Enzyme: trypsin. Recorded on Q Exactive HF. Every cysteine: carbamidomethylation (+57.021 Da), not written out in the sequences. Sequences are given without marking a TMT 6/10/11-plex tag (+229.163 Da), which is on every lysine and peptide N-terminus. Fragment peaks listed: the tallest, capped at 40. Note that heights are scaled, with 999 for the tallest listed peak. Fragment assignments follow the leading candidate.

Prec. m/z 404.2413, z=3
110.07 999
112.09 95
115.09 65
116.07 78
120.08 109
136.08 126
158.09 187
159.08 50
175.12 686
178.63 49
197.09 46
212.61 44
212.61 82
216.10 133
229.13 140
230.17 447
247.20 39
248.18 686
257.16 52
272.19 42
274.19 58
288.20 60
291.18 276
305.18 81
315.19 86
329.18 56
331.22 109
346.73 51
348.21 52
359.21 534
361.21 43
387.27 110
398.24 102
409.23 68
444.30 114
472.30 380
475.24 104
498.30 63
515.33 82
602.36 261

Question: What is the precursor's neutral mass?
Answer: Taking the proton mass 1.00728 off the m/z and then multiplying by 3 gives 1209.702 Da.

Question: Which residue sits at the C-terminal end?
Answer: Arginine (R)

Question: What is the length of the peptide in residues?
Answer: 8 amino acid residues.

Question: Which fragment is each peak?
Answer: 175.12 (y1), 274.19 (y2), 387.27 (y3), 515.33 (y4), 602.36 (y5), 359.21 (b1), 472.30 (b2), 305.18 (b3²⁺), 158.09 (y1-NH3), 257.16 (y2-NH3), 498.30 (y4-NH3), 361.21 (y6-H2O²⁺), 331.22 (a1), 444.30 (a2), 398.24 (parent-H2O³⁺), 216.10 (internal-SQ), 329.18 (internal-SQL), 110.07 (immonium H), 112.09 (immonium R-NH3), 230.17 (cleaved tag)

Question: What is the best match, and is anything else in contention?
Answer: ELHSQLVR (confidence 99%)

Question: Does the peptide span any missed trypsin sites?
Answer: None were missed.

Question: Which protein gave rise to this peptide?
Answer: Glutamyl-tRNA(Gln) amidotransferase subunit A (gatA, Q31LC2), residues 6 to 13 (shared; other genes: 1).

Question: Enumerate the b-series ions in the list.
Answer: b1, b2 and b3.

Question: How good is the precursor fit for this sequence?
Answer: That is an error of -1.0 ppm, since the calculated m/z is 404.2417.